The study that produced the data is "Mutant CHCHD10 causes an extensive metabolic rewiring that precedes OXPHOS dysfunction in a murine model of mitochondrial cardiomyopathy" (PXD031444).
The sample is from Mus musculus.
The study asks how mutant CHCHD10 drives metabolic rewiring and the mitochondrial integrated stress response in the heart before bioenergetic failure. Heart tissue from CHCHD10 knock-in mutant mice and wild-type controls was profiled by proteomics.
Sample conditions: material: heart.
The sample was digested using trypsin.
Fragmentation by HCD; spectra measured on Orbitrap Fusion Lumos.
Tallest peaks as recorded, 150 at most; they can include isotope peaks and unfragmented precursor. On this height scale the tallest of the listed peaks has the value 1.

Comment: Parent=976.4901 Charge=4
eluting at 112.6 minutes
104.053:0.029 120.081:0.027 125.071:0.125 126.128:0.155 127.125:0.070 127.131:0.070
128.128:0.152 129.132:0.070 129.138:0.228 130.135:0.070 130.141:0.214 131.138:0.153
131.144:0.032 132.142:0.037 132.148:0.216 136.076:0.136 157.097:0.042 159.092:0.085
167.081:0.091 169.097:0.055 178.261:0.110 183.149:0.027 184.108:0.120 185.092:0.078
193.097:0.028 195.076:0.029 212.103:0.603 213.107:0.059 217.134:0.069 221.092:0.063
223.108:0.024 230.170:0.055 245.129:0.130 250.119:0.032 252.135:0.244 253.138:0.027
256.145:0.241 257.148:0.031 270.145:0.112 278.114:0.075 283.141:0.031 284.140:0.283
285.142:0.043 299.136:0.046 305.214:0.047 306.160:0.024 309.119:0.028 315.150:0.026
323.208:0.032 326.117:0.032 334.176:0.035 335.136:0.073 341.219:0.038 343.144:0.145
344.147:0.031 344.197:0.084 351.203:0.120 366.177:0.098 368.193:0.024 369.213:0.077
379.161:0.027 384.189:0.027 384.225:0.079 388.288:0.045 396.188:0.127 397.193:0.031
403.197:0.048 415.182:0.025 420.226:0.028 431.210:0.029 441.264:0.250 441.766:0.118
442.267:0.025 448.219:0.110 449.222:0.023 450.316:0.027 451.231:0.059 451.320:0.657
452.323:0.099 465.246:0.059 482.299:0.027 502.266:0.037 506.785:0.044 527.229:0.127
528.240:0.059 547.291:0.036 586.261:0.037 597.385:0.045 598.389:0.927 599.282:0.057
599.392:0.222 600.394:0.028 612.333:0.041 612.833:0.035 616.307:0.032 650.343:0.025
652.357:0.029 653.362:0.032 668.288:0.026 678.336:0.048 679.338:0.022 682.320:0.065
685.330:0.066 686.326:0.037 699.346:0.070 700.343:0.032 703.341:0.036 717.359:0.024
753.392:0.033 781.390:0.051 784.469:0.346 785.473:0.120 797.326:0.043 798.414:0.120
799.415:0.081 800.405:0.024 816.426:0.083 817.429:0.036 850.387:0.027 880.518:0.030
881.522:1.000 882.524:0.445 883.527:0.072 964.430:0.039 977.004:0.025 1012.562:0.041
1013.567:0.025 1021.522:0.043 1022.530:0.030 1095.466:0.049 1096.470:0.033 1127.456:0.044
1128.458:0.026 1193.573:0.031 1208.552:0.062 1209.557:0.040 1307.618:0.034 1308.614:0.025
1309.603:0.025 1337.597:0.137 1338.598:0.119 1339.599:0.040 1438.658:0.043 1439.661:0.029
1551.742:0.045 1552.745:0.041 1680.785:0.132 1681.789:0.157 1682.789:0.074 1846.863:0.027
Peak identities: 451.32 -> y1 +K[TMTpro]; 598.39 -> y2 +F; 784.47 -> y3 +W; 881.52 -> y4 +P; 441.26 -> y4^2+; 1012.56 -> y5 +M; 506.79 -> y5^2+; 612.33 -> y7^2+ +PN; 334.18 -> b3 +IGY; 448.22 -> b4 +N; 616.31 -> b6 +PA; 717.36 -> b7 +T; 816.43 -> b8 +V; 384.23 -> y3-NH3^2+; 528.24 -> b5-NH3; 599.28 -> b6-NH3; 699.35 -> b7-H2O; 798.41 -> b8-H2O; 1551.74 -> b29-NH3^2+; 420.23 -> a4; 157.10 -> int PS-CO; 167.08 -> int PS-H2O; 169.10 -> int PA; 184.11 -> int NP-CO; 185.09 -> int PS; 193.10 -> int GY-CO; 212.10 -> int NP; 217.13 -> int PF-CO; 221.09 -> int GY; 245.13 -> int PF; 250.12 -> int YN-CO; 252.14 -> int PAT-H2O; 256.15 -> int PW-CO; 270.15 -> int PAT; 278.11 -> int YN; 283.14 -> int NPA; 284.14 -> int PW; 299.14 -> int SPN; 335.14 -> int GYN; 343.14 -> int PNM; 344.20 -> int VPF; 369.21 -> int PATV; 384.19 -> int NPAT; 396.19 -> int PSPN; 415.18 -> int MPW; 431.21 -> int PWF; 527.23 -> int PSPNM; 678.34 -> int PISGWH; 104.05 -> immonium M; 120.08 -> immonium F; 136.08 -> immonium Y; 159.09 -> immonium W; 305.21 -> whole tag; 126.13 -> tag reporter; 127.13 -> tag reporter; 127.13 -> tag reporter; 128.13 -> tag reporter; 129.13 -> tag reporter; 129.14 -> tag reporter; 130.14 -> tag reporter; 130.14 -> tag reporter; 131.14 -> tag reporter; 131.14 -> tag reporter; 132.14 -> tag reporter; 132.15 -> tag reporter; 213.11 -> int NP 13C; 253.14 -> int PAT-H2O 13C; 257.15 -> int PW-CO 13C; 285.14 -> int PW 13C; 344.15 -> int PNM 13C; 397.19 -> int PSPN 13C; 441.77 -> y4^2+ 13C; 442.27 -> y4^2+ 13C2; 449.22 -> b4 13C; 452.32 -> y1 13C; 599.39 -> y2 13C; 600.39 -> y2 13C2; 612.83 -> y7^2+ 13C; 679.34 -> int PISGWH 13C; 785.47 -> y3 13C; 799.42 -> b8-H2O 13C; 817.43 -> b8 13C; 882.52 -> y4 13C; 883.53 -> y4 13C2; 1013.57 -> y5 13C
Ranked matches:
1) IGYNPATVPFVPISGWHGDNMLEPSPNMPWFK[TMTpro] (0.90)
Chemical formula: C177[13C]7H265N41[15N]2O47S2; Precursor error: +0.7 ppm; Bond coverage: 11 of 31; Protein's organism: Mus musculus